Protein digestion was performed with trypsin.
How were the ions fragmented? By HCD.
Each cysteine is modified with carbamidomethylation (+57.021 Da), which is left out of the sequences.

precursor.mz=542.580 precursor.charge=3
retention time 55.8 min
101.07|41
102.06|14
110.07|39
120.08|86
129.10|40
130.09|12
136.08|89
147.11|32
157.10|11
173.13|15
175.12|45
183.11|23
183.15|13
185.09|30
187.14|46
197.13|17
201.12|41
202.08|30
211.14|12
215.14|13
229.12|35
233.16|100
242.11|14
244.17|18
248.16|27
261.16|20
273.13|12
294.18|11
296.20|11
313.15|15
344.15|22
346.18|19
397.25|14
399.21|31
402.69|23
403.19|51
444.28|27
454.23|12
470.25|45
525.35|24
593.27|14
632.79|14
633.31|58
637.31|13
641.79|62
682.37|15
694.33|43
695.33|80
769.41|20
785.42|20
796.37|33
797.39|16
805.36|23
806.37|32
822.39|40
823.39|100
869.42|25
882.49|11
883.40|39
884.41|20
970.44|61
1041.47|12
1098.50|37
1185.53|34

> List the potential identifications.
LDDPSGASSYYASHR
Posterior probability: 99%
Close rivals: none in contention

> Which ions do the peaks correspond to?
y1 (175.12) | y3 (399.21) | y4 (470.25) | y5 (633.31) | y6 (796.37) | y8 (970.44) | y9 (1041.47) | y10 (1098.50) | y11 (1185.53) | y11++ (593.27) | y12++ (641.79) | b2 (229.12) | b3 (344.15) | y12-H2O++ (632.79) | a2 (201.12) | int PSG (242.11) | int PSGA (313.15) | imm(H) (110.07) | imm(Y) (136.08)

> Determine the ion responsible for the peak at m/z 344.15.
The signal at m/z 344.15 is annotated b3: the first 3 residues (LDD), charge 1+.